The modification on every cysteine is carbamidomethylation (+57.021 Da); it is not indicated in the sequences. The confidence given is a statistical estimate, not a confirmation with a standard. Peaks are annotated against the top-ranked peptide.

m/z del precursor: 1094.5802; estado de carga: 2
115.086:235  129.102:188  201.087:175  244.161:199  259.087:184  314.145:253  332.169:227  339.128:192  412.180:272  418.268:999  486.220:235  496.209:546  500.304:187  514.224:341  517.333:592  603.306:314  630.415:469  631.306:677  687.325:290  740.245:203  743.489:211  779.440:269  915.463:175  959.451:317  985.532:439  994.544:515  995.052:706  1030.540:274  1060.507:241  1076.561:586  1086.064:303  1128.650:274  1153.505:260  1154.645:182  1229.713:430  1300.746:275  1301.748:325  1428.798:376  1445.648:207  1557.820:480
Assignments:
ion	m/z
y4	418.268
y5	517.333
y6	630.415
y7	743.489
y10	1128.650
y11	1229.713
y12	1300.746
y13	1428.798
y14	1557.820
y14 2+	779.440
y18 2+	994.544
b2	201.087
b6	631.306
b9	959.451
b10	1060.507
b13	1445.648
y1-H2O	129.102
y5-NH3	500.304
y18-H2O 2+	985.532
b5-H2O	514.224
parent-NH3 2+	1086.064
y18 2+ iso1	995.052
y12 iso1	1301.748
Top hit: EAPSFVEQATEQQILVTGIK
P(correct): 99%
Mods: none
Monoisotopic mass: 2187.1423 Da
Error: +1.6 ppm
Backbone bonds with an ion: 10 of 19
Precursor neutral mass: 2187.146 Da
Order not shown by the fragments: E1-A2, P3-V6, E11-Q13, T17-K20

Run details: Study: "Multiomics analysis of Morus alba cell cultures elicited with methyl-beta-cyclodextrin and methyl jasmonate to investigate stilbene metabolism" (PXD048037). Sample from Morus alba. Experimental condition: material: suspension culture cells; extract: total protein, phenol extraction, tryptic digest. The digesting enzyme was trypsin. The instrument in this experiment was 6550 iFunnel Q-TOF LC/MS; ions were fragmented by CID.